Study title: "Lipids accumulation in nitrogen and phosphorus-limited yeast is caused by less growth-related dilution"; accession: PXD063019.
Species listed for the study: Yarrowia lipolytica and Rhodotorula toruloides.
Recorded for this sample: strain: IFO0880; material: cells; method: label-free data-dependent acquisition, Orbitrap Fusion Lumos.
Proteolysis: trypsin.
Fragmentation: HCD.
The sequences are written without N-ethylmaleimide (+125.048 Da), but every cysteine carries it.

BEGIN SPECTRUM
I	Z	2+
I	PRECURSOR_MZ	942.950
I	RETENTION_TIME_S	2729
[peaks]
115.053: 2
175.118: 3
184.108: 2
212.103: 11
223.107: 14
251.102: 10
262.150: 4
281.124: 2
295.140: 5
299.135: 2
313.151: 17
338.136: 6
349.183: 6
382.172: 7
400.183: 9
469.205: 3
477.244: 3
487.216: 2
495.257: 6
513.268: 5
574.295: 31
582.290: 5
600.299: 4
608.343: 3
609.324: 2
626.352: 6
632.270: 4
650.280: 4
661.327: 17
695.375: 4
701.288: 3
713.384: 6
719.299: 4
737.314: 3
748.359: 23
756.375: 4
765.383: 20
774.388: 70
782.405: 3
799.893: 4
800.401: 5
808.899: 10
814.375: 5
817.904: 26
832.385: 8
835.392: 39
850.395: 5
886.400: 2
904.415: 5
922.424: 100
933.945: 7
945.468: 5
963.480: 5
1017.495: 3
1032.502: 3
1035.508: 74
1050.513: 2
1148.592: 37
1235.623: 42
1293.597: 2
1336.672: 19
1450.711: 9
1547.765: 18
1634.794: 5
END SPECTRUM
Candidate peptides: {"SYSPNTSLLSSSSPQSSR": "99%"}
Mods: none | Formula: C77H125N23O32 | Explained intensity: 91% | Bonds covered: 16 of 17 | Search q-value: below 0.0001 | Taxon: Rhodotorula toruloides | Neutral mass: 1883.885 Da | Residues the ladder does not order: S1-Y2
Peak labels: 175.118 = y1+; 184.108 = internal PN-CO; 212.103 = internal PN; 223.107 = a2+; 251.102 = b2+; 262.150 = y2+; 281.124 = internal SPN-H2O; 295.140 = internal PNT-H2O; 299.135 = internal SPN; 313.151 = internal PNT; 338.136 = b3+; 349.183 = y3+; 400.183 = internal SPNT; 477.244 = y4+; 513.268 = internal PNTSL; 574.295 = y5+; 626.352 = internal PNTSLL; 632.270 = b6-H2O+; 650.280 = b6+; 661.327 = y6+; 719.299 = b7-H2O+; 737.314 = b7+; 748.359 = y7+; 765.383 = y15-H2O++; 774.388 = y15++; 808.899 = y16-H2O++; 817.904 = y16++; 832.385 = b8-H2O+; 835.392 = y8+; 850.395 = b8+; 904.415 = y9-H2O+; 922.424 = y9+; 933.945 = prec-H2O++; 945.468 = b9-H2O+; 963.480 = b9+; 1017.495 = y10-H2O+; 1032.502 = b10-H2O+; 1035.508 = y10+; 1050.513 = b10+; 1148.592 = y11+; 1235.623 = y12+; 1293.597 = b13-H2O+; 1336.672 = y13+; 1450.711 = y14+; 1547.765 = y15+; 1634.794 = y16+